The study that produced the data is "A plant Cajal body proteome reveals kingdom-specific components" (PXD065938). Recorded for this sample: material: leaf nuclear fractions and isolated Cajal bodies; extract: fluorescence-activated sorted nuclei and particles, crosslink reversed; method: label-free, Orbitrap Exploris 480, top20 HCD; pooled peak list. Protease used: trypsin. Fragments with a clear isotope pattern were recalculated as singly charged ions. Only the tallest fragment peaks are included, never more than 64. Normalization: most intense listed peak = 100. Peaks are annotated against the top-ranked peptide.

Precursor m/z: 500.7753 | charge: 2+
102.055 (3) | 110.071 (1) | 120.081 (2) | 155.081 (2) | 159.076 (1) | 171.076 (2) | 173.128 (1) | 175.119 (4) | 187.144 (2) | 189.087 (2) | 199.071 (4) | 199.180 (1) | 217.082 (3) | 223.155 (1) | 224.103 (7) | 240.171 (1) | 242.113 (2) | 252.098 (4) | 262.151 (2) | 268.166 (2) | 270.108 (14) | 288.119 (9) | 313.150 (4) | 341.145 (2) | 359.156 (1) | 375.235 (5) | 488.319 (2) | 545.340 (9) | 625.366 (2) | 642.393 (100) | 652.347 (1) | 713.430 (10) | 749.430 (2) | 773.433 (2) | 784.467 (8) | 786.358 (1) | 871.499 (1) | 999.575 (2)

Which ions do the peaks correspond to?
- 642.393: y6
- 270.108: b3-H2O
- 713.430: y7
- 288.119: b3
- 545.340: y5
- 784.467: y8
- 375.235: y3
- 199.071: b2-H2O
- 175.119: y1
- 102.055: a1
- 217.082: b2
- 341.145: b4-H2O
- 189.087: a2
- 488.319: y4
- 268.166: internal PGI
- 262.151: y2
- 155.081: internal PG
- 625.366: y6-NH3
- 871.499: y9
- 359.156: b4
- 159.076: internal SA

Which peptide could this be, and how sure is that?
ESAAPGIISR [very strong, 99%]

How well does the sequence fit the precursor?
Compared with the calculated m/z (500.7747), the error amounts to +1.1 ppm.

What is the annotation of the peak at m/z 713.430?
The annotation at m/z 713.430 is y7, which stands for the last 7 residues (APGIISR), charge 1+.

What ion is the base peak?
m/z: 642.393 | Ion: y6 | Description: the last 6 residues (PGIISR), charge 1+